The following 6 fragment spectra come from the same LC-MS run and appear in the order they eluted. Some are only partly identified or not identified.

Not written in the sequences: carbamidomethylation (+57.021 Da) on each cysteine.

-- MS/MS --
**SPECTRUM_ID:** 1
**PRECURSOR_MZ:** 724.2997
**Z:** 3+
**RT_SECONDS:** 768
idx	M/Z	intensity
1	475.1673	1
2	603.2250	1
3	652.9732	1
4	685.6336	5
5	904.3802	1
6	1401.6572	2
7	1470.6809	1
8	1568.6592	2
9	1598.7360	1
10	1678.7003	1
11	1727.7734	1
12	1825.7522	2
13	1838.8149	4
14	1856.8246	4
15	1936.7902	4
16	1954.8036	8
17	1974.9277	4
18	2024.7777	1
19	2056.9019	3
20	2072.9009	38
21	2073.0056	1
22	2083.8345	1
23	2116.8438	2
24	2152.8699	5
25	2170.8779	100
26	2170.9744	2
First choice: SEEEQS[+79.9663]SSSVKKDET[+79.9663]NVK
Probability correct: 15%
Other contenders: SEEEQS[+79.9663]SSS[+79.9663]VKKDETNVK (15%); SEEEQS[+79.9663]S[+79.9663]SSVKKDETNVK (15%); SEEEQS[+79.9663]SS[+79.9663]SVKKDETNVK (15%)
Too few site-determining ions to place the modification firmly.
Interpreted peaks, taking the likeliest candidate:
1401.6572: y(12)
1568.6592: y(13) +S[+79.9663]
1825.7522: y(15) +EQ
1954.8036: y(16) +E
2083.8345: y(17) +E
475.1673: b(4)
603.2250: b(5) +Q
2024.7777: b(17)
1470.6809: y(13)-H3PO4
1598.7360: y(14)-H3PO4
1678.7003: y(14)-H2O
1727.7734: y(15)-H3PO4
904.3802: y(15)-H2O++
1856.8246: y(16)-H3PO4
1936.7902: y(16)-H2O
2170.8779: p

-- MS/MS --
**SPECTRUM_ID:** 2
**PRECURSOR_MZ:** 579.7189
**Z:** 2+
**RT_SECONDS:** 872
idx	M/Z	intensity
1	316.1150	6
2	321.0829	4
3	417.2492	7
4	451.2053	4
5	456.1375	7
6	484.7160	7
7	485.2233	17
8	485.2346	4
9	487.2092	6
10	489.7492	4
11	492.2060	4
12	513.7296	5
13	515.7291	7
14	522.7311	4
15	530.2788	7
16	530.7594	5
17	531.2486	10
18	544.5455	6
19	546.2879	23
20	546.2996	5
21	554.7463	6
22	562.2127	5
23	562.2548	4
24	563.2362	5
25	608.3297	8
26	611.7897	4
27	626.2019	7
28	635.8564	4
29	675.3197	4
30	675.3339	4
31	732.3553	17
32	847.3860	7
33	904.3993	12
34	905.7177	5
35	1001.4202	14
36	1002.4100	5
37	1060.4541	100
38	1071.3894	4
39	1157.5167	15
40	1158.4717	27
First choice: SS[+79.9663]GDGEELER
Probability correct: 55%
Other contenders: S[+79.9663]SGDGEELER (45%)
Too few site-determining ions to place the modification firmly.
Interpreted peaks, taking the likeliest candidate:
417.2492: y(3) +LER
546.2879: y(4) +E
675.3339: y(5) +E
732.3553: y(6) +G
847.3860: y(7) +D
904.3993: y(8) +G
1071.3894: y(9) +S[+79.9663]
487.2092: y(9)-H3PO4++
316.1150: int GEE

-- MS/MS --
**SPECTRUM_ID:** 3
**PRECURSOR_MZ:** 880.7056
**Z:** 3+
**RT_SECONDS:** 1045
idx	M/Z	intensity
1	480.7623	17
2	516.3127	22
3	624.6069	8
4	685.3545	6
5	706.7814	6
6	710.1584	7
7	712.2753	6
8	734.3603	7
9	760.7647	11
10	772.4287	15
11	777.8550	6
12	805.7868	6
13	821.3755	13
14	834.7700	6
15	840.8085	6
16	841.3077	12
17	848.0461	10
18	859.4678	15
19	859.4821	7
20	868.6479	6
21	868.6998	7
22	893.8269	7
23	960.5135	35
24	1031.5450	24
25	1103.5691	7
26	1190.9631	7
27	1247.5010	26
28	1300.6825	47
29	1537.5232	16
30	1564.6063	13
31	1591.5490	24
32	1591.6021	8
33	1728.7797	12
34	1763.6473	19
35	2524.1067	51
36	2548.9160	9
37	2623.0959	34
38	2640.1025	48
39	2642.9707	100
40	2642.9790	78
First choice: M[+15.9949]AEESSSSSSSSS[+79.9663]PTAATSQQQQLK
Probability correct: 85%
Bonds covered: 9 of 24
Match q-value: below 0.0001
Residues whose order the peaks leave open: M1-S9, S12-S13, P14-A16, Q22-K25
Interpreted peaks:
516.3127: y(4)
772.4287: y(6) +QQ
859.4678: y(7) +S
960.5135: y(8) +T
480.7623: y(8)++
1031.5450: y(9) +A
1300.6825: y(12) +PTA
777.8550: y(14)++ +SS[+79.9663]
821.3755: y(15)++ +S
1728.7797: y(16) +S
685.3545: y(13)-H3PO4++
1591.5490: b(16)-H2O
848.0461: p-H3PO4+++
2640.1025: p

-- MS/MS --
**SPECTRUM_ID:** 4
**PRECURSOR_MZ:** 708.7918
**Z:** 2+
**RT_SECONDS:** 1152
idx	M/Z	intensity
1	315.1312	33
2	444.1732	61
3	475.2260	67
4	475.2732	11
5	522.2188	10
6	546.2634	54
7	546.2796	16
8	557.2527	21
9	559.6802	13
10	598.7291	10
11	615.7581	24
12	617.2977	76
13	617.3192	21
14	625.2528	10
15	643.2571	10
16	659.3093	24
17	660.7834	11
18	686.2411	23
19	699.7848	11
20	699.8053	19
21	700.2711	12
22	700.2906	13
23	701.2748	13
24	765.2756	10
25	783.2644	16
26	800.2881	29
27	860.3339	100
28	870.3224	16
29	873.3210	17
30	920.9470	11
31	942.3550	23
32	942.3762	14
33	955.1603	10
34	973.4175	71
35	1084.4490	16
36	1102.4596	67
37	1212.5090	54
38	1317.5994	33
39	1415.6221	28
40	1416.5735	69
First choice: DAQELY[+79.9663]AAGENR
Probability correct: 99%
Bonds covered: 7 of 11
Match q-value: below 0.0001
Residues whose order the peaks leave open: D1-A2, G9-R12
Interpreted peaks:
475.2260: y(4)
546.2634: y(5) +A
617.2977: y(6) +A
860.3339: y(7) +Y[+79.9663]
973.4175: y(8) +L
1102.4596: y(9) +E
615.7581: y(10)++ +Q
315.1312: b(3) +DAQ
444.1732: b(4) +E
557.2527: b(5) +L
800.2881: b(6) +Y[+79.9663]
942.3550: b(8) +AA
1084.4490: y(9)-H2O
1212.5090: y(10)-H2O
783.2644: b(6)-NH3
699.7848: p-H2O++
700.2711: p-NH3++
1416.5735: p
700.2906: p-H2O++ 13C

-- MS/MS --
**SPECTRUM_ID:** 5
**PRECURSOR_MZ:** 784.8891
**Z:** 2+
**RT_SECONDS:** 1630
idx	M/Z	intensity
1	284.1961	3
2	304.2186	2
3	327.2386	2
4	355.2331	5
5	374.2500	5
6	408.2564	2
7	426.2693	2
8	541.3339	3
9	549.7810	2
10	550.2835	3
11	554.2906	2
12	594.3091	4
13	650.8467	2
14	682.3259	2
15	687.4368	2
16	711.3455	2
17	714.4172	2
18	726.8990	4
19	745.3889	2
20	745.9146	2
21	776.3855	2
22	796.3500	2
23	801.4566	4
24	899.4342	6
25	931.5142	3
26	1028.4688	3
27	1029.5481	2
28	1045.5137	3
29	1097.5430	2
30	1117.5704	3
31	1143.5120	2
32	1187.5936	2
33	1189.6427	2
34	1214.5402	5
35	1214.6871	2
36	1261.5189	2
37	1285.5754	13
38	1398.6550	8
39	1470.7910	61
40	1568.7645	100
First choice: GILAADESTGS[+79.9663]IAKR
Probability correct: 85%
Other contenders: GILAADEST[+79.9663]GSIAKR (10%); GILAADES[+79.9663]TGSIAKR (5%)
Too few site-determining ions to place the modification firmly.
Bonds covered: 8 of 14
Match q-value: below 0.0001
Residues whose order the peaks leave open: G1-I2, S8-T9, G10-I12, A13-R15
Interpreted peaks, taking the likeliest candidate:
374.2500: y(3) +AKR
711.3455: y(6) +GS[+79.9663]I
899.4342: y(8) +ST
1028.4688: y(9) +E
1143.5120: y(10) +D
1214.5402: y(11) +A
1285.5754: y(12) +A
1398.6550: y(13) +L
284.1961: b(3) +GIL
355.2331: b(4) +A
426.2693: b(5) +A
714.4172: y(7)-H3PO4
801.4566: y(8)-H3PO4
1045.5137: y(10)-H3PO4
1187.5936: y(12)-H3PO4
594.3091: y(12)-H3PO4++
650.8467: y(13)-H3PO4++
408.2564: b(5)-H2O
1097.5430: b(12)-H3PO4
327.2386: a(4)
1568.7645: p

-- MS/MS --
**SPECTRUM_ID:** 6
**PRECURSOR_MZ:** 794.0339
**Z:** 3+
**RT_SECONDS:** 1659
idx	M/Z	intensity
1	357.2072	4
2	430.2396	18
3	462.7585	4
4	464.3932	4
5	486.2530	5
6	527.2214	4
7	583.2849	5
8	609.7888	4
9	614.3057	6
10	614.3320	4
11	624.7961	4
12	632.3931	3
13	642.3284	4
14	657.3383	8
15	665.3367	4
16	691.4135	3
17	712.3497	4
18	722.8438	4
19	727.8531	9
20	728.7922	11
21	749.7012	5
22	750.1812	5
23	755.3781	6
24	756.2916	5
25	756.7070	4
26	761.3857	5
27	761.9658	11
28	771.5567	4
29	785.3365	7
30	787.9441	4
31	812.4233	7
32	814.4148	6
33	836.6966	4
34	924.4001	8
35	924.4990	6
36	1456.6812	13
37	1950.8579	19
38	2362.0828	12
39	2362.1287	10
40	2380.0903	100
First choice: EKVEPEVLSTDTQTS[+79.9663]PEPGTR
Probability correct: 75%
Other contenders: EKVEPEVLSTDTQT[+79.9663]SPEPGTR (10%)
Too few site-determining ions to place the modification firmly.
Interpreted peaks, taking the likeliest candidate:
430.2396: y(4)
728.7922: y(13)++
785.3365: y(14)++ +L
357.2072: b(3) +EKV
486.2530: b(4) +E
712.3497: b(6) +PE
924.4990: b(8) +VL
462.7585: b(8)++
614.3057: b(11)++ +STD
1456.6812: b(13) +TQ
1950.8579: b(17)
761.3857: p-H3PO4+++
2380.0903: p

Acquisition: Material from Homo sapiens was analysed. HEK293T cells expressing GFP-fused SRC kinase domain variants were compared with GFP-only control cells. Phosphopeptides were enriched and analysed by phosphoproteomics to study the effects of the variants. Conditions of this sample: strain: HEK293T; material: cell lysate; extract: TiO2 phosphopeptide enrichment. Proteins were subjected to digestion with trypsin.